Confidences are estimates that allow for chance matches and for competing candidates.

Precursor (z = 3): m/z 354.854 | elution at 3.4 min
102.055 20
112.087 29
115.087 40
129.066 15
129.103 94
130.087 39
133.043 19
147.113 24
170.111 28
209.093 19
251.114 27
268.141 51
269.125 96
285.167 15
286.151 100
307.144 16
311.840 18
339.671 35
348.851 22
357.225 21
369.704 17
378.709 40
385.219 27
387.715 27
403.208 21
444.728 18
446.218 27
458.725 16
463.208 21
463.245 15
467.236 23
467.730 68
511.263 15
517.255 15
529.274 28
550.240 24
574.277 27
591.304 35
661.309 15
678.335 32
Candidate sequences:
#1 ERVSGARC(cam)K (near certain, 99%)
Modified residues: carbamidomethylation on C8; Elemental formula: C41H75N17O14S; Calculated mass: 1061.5400 Da; Share of listed intensity explained: 74%; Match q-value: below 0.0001; From protein: Glycerol-3-phosphate dehydrogenase, mitochondrial (Gpd2, Q64521); Organism: Mus musculus; Precursor neutral mass: 1061.540 Da
Fragment assignments: 102.055 [a1]; 112.087 [immonium R-NH3]; 129.066 [int. GA]; 129.103 [y1-H2O]; 130.087 [y1-NH3]; 133.043 [immonium C(cam)]; 147.113 [y1]; 268.141 [b2-H2O]; 269.125 [b2-NH3]; 285.167 [int. GAR]; 286.151 [b2]; 307.144 [y2]; 311.840 [y8 3+]; 339.671 [y6 2+]; 348.851 [prec-H2O 3+]; 357.225 [a3]; 369.704 [b7-H2O 2+]; 378.709 [b7 2+]; 385.219 [b3]; 446.218 [y3-NH3]; 458.725 [b8 2+]; 463.245 [y3]; 511.263 [b5-H2O]; 517.255 [y4-NH3]; 529.274 [b5]; 574.277 [y5-NH3]; 591.304 [y5]; 661.309 [y6-NH3]; 678.335 [y6]

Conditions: Organism(s): Mus musculus. Recorded for this sample: fraction: SAX fraction pH 11. Peptides were generated by digestion with trypsin. The spectra were recorded with HCD fragmentation.